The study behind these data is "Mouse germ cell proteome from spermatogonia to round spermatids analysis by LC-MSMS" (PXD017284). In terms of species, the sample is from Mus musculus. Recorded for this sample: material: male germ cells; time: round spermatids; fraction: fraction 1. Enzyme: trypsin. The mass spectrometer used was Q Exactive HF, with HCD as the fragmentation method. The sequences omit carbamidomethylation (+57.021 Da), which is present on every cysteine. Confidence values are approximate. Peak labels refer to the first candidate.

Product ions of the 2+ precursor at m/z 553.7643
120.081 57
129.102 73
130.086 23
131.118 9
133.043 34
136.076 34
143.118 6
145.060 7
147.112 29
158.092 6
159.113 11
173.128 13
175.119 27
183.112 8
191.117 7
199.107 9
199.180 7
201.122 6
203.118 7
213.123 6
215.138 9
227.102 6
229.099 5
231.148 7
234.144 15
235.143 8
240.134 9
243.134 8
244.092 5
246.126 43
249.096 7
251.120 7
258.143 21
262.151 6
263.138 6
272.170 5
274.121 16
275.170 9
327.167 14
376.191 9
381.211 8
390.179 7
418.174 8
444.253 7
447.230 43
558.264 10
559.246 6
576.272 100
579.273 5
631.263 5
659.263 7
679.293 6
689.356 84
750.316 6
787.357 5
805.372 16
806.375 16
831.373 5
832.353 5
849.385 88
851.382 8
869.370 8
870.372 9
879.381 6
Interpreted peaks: y1 +R (175.119); y2 +S (262.151); y3 +N (376.191); y4 +A (447.230); y5 +E (576.272); y6 +I (689.356); y7 +C (849.385); b2 +SG (145.060); b3 +L (258.143); b4 +C (418.174); y1-NH3 (158.092); y5-H2O (558.264); y5-NH3 (559.246); y7-H2O (831.373); y7-NH3 (832.353); b3-H2O (240.134); a4 (390.179); int(IE-CO) (215.138); int(IE) (243.134); int(LC-CO) (246.126); int(LC) (274.121); imm(C(cam)) (133.043)
Plausible peptides:
#1 SGLCIEANSR | 0.99
Modifications: only the fixed ones
Chemical formula: C43H75N15O17S
Calculated monoisotopic mass: 1105.5186 Da
Error: -4.1 ppm
Bond coverage: 8 of 9
From protein: Cytoplasmic dynein 2 heavy chain 1 (Dync2h1, Q45VK7)
Organism: Mus musculus
Stretches of unproven order: S1-G2